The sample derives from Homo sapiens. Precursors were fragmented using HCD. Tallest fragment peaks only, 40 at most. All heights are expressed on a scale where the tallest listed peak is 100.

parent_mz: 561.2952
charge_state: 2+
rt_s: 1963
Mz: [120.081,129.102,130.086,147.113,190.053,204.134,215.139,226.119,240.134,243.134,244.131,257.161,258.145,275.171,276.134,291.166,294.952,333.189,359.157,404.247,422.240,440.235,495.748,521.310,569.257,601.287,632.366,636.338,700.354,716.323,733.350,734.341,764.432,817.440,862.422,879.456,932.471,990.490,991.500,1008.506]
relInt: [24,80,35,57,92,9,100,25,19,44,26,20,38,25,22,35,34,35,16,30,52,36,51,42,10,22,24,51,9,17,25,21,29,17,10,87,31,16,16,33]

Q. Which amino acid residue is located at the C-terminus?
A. K, that is, lysine.

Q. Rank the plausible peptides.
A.
  IEDKDVFQK (99%)

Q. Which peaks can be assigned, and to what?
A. 147.113 = y(1), 275.171 = y(2), 422.240 = y(3), 521.310 = y(4), 636.338 = y(5), 764.432 = y(6), 879.456 = y(7), 440.235 = y(7)^2+, 1008.506 = y(8), 243.134 = b(2), 601.287 = b(5), 700.354 = b(6), 129.102 = y(1)-18, 130.086 = y(1)-17, 257.161 = y(2)-18, 258.145 = y(2)-17, 862.422 = y(7)-17, 990.490 = y(8)-18, 495.748 = y(8)-18^2+, 215.139 = a(2), 244.131 = DK internal, 276.134 = FQ internal, 359.157 = DKD internal, 120.081 = imm F, 991.500 = y(8)-18 isotope